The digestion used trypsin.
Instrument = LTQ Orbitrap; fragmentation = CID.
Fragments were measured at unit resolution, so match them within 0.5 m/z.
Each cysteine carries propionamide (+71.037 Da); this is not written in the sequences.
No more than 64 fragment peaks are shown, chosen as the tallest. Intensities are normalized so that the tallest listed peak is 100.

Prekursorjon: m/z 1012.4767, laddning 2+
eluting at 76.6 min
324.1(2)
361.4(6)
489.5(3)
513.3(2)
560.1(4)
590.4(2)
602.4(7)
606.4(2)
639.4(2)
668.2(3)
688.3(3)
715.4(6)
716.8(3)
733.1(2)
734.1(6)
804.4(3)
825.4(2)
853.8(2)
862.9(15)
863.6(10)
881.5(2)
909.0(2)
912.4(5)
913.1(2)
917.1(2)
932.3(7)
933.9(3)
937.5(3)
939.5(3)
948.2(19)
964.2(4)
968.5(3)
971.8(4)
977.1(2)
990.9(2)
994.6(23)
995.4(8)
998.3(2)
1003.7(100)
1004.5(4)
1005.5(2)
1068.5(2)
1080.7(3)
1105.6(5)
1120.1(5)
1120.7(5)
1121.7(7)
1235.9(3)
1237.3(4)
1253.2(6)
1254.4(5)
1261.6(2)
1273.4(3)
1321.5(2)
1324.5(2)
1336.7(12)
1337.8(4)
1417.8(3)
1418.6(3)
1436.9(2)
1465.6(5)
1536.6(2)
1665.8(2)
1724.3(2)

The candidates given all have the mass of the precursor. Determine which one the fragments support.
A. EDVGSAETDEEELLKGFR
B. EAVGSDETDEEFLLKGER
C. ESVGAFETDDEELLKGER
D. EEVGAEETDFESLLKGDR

B, that is, EAVGSDETDEEFLLKGER. Matched b and y fragment ions: 9 for A, 13 for B, 5 for C and 4 for D.

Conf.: 0.99
Matched peaks:
| m/z | ion |
|---|---|
| 1003.7 | parent-H2O++ |
| 948.2 | y17++ |
| 862.9 | y15++ or y7+ |
| 1336.7 | y11+ |
| 602.4 | y5+ |
| 361.4 | y3+ |
| 715.4 | y6+ |
| 1465.6 | y12+ |
| 912.4 | y16++ |
| 1120.7 | y9+ |
| 1337.8 | y11+ isotope |
| 489.5 | y4+ |
| 688.3 | b7+ |